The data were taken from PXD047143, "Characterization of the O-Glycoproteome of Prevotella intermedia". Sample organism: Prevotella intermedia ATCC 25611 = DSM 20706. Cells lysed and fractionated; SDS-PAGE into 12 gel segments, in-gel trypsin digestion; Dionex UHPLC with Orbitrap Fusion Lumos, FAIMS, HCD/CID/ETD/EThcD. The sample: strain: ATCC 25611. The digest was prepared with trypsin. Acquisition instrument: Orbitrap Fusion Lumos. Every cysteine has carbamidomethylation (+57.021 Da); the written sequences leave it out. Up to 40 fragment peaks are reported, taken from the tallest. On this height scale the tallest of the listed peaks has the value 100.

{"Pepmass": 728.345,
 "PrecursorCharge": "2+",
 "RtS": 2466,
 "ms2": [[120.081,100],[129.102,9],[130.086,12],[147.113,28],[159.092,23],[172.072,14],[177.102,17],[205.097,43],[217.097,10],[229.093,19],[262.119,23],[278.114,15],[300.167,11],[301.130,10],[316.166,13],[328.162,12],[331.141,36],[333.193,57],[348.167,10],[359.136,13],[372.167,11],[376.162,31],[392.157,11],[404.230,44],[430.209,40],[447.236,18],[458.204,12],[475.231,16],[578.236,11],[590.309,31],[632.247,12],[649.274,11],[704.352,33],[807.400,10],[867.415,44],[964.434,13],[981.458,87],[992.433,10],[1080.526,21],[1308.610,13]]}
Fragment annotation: 120.081 is imm(F), 981.458 is y7, 333.193 is y2, 404.230 is y3, 867.415 is y6, 205.097 is b2, 704.352 is y5, 376.162 is b4, 590.309 is y4, 147.113 is y1, 159.092 is imm(W), 262.119 is b3, 1080.526 is y8, 229.093 is GGN internal, 447.236 is a5, 177.102 is a2, 475.231 is b5, 278.114 is NY internal, 172.072 is GN internal, 316.166 is y2-NH3, 964.434 is y7-NH3, 1308.610 is y11, 359.136 is b4-NH3, 328.162 is NVN internal, 458.204 is b5-NH3, 130.086 is y1-NH3, 372.167 is NWA internal, 392.157 is NYN internal, 578.236 is NYNW internal, 348.167 is a4, 301.130 is NW internal, 129.102 is y1-H2O
Peptide call: FGGNVNYNWAWK
Conf.: 0.99
Not ruled out: -
PTMs: none; Elemental formula: C70H90N18O17; Theoretical neutral mass: 1454.6731 Da